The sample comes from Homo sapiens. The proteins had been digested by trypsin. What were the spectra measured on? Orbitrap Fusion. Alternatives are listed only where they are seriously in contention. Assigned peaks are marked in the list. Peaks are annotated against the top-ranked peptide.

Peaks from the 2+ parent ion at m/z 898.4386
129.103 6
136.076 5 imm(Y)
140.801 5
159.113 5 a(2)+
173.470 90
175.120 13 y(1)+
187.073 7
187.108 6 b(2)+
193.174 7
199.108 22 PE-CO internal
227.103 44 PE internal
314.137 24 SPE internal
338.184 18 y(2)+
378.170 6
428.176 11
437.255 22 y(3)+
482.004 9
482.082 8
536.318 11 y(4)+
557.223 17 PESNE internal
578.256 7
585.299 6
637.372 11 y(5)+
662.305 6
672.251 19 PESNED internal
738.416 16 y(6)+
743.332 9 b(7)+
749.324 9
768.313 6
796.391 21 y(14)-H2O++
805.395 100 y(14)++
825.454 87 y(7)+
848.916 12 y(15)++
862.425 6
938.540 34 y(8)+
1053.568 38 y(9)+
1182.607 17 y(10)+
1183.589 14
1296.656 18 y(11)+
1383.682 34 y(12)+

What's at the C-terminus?
The residue is arginine (R).

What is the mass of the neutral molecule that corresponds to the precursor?
(m/z − 1.00728) × 2 = 1794.863 Da.

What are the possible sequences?
VSPESNEDISTTVVYR (0.99)

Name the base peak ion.
Peak at m/z 805.395, assigned y(14)++: the last 14 residues (PESNEDISTTVVYR), charge 2+.

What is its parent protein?
Isoform 3 of Glutaminase kidney isoform, mitochondrial (GLS, O94925-3), residues 575 to 590.